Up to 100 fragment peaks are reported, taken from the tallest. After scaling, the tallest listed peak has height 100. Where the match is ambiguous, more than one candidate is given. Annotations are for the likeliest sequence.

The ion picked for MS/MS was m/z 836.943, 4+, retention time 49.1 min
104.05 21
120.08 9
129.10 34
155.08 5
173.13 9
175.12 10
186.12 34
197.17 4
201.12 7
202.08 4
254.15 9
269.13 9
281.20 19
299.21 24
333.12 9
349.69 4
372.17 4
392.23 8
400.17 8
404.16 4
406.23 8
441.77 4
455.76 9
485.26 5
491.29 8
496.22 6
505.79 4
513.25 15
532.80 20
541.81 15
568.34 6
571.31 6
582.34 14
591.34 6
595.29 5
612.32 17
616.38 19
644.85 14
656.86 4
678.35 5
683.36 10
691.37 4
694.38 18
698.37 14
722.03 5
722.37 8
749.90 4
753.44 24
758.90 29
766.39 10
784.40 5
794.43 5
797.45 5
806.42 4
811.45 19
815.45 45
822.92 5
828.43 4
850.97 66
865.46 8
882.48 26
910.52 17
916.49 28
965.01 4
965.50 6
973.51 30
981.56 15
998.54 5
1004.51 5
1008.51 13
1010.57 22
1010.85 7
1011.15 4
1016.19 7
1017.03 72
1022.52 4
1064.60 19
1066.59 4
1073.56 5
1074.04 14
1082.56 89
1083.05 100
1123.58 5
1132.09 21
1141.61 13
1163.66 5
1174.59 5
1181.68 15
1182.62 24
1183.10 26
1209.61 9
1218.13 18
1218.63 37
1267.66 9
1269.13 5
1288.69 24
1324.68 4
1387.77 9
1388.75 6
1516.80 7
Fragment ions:
1017.03	y18²⁺
850.97	y15²⁺
815.45	y14²⁺
1218.63	y22²⁺ iso1
186.12	b2
973.51	y17²⁺
758.90	y13²⁺
916.49	y16²⁺
882.48	y8
753.44	y7
1288.69	y11
299.21	b3
104.05	imm M
532.80	b11-H2O²⁺
281.20	b3-H2O
811.45	b8
616.38	y6
1064.60	b11-H2O
694.38	y12²⁺
1218.13	y22²⁺
910.52	b9
612.32	int(PGNMLV)
981.56	b10
541.81	b11²⁺
513.25	int(PGNML)
1181.68	b12
1074.04	y19-NH3²⁺
582.34	b12-H2O²⁺
644.85	y11²⁺
698.37	b7
1141.61	y10
1008.51	y18-NH3²⁺
175.12	y1
1267.66	y23²⁺
269.13	int(PGN)
455.76	b9²⁺
120.08	imm F
1209.61	y22-NH3²⁺
173.13	int(TV-CO)
1387.77	y12
333.12	int(MSN)
400.17	int(PGNM)
491.29	b10²⁺
406.23	b8²⁺
865.46	y8-NH3
722.37	y19³⁺ iso1
1016.19	y28³⁺
1516.80	y13
201.12	int(TV)
591.34	b12²⁺
722.03	y19³⁺
1163.66	b12-H2O
822.92	b16²⁺
155.08	int(PG)
678.35	y18³⁺
794.43	b8-NH3
349.69	b7²⁺
505.79	y9²⁺
656.86	b13²⁺
691.37	b14-H2O²⁺
202.08	int(SN)
749.90	y13-H2O²⁺
Possible sequences: {"GKLPGNMLVATVMSNMALEVFMKEHGGTLLR": "99%"}
Calculated mass: 3343.7277 Da
Explained intensity: 66%
Bond coverage: 22 of 30
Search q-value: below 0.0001
Protein match: Phosphoglucosamine mutase (glmM, Q72CK1)
Protein positions: 277-307

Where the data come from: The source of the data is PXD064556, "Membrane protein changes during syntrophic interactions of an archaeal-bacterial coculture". Species listed for the study: Nitratidesulfovibrio vulgaris str. Hildenborough and Methanococcus maripaludis S2. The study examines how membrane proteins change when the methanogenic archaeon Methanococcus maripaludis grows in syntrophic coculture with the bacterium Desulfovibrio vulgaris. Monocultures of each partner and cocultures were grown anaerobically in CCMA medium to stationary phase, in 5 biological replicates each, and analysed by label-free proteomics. The sample: material: whole cells; medium: CCMA medium, anaerobic, 37 °C; time: stationary phase. Protease: trypsin. Fragmentation: HCD; instrument: Orbitrap Exploris 480.